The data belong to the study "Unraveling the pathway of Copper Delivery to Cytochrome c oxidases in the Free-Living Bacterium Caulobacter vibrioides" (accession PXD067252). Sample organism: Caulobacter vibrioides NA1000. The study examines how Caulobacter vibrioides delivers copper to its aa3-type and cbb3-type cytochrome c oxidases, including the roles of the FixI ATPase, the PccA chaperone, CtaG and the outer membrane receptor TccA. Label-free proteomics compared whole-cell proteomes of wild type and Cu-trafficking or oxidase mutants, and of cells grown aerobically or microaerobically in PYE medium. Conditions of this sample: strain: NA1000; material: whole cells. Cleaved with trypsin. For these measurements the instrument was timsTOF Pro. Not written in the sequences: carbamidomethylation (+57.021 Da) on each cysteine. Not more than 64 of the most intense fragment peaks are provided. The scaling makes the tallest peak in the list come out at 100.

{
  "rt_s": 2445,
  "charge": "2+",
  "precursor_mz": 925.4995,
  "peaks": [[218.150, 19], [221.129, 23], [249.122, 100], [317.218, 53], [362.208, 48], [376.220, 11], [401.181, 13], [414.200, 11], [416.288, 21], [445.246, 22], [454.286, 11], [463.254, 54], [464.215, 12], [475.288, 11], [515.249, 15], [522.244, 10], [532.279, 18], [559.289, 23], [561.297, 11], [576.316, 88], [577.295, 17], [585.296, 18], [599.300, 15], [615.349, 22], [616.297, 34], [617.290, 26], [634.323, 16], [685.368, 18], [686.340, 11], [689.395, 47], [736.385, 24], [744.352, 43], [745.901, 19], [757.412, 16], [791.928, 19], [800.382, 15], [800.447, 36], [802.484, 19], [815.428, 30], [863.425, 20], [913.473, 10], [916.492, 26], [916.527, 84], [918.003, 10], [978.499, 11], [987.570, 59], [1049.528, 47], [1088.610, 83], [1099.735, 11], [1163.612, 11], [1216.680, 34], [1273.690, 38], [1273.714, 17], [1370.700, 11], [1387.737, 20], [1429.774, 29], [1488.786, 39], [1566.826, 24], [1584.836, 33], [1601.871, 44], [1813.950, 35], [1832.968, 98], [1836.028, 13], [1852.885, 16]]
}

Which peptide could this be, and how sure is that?
#1 TFITNGQTANLICVVAK (99%)

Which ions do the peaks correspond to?
218.150 y2, 221.129 a2, 249.122 b2, 317.218 y3, 362.208 b3, 416.288 y4, 445.246 b4-18, 463.254 b4, 559.289 b5-18, 576.316 y5, 577.295 b5, 617.290 b6-17, 634.323 b6, 685.368 y13-18^2+, 689.395 y6, 736.385 y14-17^2+, 802.484 y7, 863.425 b8, 916.492 parent-18^2+, 916.527 y8, 987.570 y9, 1088.610 y10, 1216.680 y11, 1273.690 y12, 1370.700 y13-17, 1387.737 y13, 1488.786 y14, 1584.836 y15-17, 1601.871 y15
Looks chimeric with: LFTGPVAIAYGPDAVSAAK, charge 2, m/z 924.50; its peaks: 376.220 y4, 475.288 y5, 615.349 b6, 815.428 y9, 1049.528 y11, 1429.774 y15